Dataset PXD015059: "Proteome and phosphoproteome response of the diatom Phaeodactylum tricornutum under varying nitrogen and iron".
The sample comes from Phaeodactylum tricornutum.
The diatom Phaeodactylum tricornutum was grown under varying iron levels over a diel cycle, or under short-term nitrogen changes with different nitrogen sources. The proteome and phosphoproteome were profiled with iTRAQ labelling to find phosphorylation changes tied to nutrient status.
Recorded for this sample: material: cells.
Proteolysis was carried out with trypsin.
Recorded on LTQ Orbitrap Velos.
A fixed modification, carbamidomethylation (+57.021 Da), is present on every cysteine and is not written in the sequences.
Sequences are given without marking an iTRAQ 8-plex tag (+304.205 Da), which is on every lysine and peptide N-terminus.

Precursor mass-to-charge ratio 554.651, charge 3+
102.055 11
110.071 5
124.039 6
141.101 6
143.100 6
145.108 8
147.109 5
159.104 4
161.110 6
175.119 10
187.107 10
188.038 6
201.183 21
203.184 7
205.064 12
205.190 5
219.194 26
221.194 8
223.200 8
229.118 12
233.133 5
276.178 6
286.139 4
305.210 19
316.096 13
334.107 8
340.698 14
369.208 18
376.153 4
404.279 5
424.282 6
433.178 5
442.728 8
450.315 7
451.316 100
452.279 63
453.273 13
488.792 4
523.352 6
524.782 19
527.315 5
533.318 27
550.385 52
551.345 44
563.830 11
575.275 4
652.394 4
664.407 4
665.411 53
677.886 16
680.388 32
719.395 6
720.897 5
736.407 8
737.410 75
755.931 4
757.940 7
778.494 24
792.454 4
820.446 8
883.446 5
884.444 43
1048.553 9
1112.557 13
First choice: FVEGM[+15.9949]LDVK - 99%
PTMs: oxidation on M5; Elemental formula: C61[13C]14H124N16[15N]2O21S; Matched intensity: 67%; Backbone bonds with an ion: 8 of 8; From protein: Exportin-1 C-terminal domain-containing protein (PTTT1_LOCUS33301, A0A8J9TRF6); Precursor neutral mass: 1660.931 Da
Peak assignments: 451.32: y1, 737.41: b4, 452.28: b1, 665.41: y3, 550.39: y2, 551.35: b2, 884.44: b5, 680.39: b3, 533.32: precursor-CH4SO+++, 778.49: y4, 305.21: intact tag, 316.10: internal-EGM[+15.9949]-H2O, 1112.56: b7, 229.12: internal-VE, 205.06: internal-GM[+15.9949], 102.06: imm(E), 1048.55: b7-CH4SO, 820.45: b5-CH4SO, 334.11: internal-EGM[+15.9949], 523.35: a2, 719.40: b4-H2O, 424.28: a1, 286.14: internal-VEG, 652.39: a3, 376.15: internal-M[+15.9949]LD